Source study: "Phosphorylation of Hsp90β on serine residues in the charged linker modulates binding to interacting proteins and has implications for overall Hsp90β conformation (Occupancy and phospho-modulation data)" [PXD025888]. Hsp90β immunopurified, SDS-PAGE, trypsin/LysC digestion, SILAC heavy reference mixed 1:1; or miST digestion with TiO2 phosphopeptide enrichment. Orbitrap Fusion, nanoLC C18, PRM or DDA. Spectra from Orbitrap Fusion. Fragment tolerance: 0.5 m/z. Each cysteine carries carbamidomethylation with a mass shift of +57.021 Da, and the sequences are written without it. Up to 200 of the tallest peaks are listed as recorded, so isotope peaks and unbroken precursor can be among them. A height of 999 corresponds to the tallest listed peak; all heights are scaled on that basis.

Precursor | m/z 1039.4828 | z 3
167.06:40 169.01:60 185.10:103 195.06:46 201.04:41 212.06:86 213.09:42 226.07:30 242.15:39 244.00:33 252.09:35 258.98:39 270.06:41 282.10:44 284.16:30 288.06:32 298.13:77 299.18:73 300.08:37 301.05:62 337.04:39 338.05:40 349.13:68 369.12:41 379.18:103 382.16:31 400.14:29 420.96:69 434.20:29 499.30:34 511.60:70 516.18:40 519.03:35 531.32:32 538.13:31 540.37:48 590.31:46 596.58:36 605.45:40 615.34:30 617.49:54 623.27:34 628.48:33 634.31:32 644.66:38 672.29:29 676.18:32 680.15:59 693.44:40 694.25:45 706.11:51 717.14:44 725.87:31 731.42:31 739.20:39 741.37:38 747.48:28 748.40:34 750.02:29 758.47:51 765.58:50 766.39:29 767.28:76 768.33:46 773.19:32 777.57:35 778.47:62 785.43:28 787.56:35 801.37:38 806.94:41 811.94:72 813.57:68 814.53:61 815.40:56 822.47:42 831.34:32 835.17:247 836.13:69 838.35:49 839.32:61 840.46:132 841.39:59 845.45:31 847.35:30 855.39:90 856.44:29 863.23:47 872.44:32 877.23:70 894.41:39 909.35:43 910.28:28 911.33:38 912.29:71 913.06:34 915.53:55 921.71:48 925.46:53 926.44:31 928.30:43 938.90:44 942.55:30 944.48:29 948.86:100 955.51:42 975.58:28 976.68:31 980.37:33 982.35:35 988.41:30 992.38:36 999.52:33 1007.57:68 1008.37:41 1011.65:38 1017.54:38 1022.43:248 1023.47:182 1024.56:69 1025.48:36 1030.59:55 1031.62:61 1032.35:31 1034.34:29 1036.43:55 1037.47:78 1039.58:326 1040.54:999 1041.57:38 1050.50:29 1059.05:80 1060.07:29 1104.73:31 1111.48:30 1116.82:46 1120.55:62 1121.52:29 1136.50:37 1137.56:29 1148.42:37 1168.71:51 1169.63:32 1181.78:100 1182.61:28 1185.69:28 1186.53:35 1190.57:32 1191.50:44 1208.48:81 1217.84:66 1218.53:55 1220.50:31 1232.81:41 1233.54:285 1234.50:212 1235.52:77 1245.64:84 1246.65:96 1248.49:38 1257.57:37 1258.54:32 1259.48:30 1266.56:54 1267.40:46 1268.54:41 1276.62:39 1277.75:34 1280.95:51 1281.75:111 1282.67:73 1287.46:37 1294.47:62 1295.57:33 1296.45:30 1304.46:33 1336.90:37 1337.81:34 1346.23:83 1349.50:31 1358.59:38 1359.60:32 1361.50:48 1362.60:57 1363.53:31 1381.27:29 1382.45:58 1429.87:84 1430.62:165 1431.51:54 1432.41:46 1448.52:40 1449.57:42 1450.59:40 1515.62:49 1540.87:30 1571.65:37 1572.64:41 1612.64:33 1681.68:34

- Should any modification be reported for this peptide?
  Yes - a heavy SILAC label on R10 and a heavy SILAC label on R30.

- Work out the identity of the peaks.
  185.10 y1+
623.27 y5+
680.15 y6+
767.28 y7+
838.35 y8+
925.46 y9+
1022.43 y10+
1136.50 y11+
1233.54 y12+
1304.46 y13+
1361.50 y14+
1571.65 y16+
835.17 y17++
1059.05 y21++
1116.82 y22++
1245.64 y24++
1381.27 y27++
1429.87 y28++
258.98 b2+
1294.47 b11+
1448.52 b13+
942.55 b18++
1430.62 b13-H2O+
768.33 y7+ M+1
926.44 y9+ M+1
1023.47 y10+ M+1
1137.56 y11+ M+1
1234.50 y12+ M+1
1295.57 b11+ M+1
1431.51 b13-H2O+ M+1
1449.57 b13+ M+1
1572.64 y16+ M+1

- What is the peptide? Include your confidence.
  EEPAEAEEDR[Label:13C(6)15N(4)]QPGPPLGAPNPSASGPPEDR[Label:13C(6)15N(4)]
Est. probability: 0.99

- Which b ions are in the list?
  b2, b11, b13 and b18.

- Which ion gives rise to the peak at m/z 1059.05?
  At m/z 1059.05 the ion is y21++, which denotes the last 21 residues (RQPGPPLGAPNPSASGPPEDR), charge 2+.

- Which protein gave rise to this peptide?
  Forkhead box protein P4 (FOXP4, Q8IVH2), residues 639 to 668.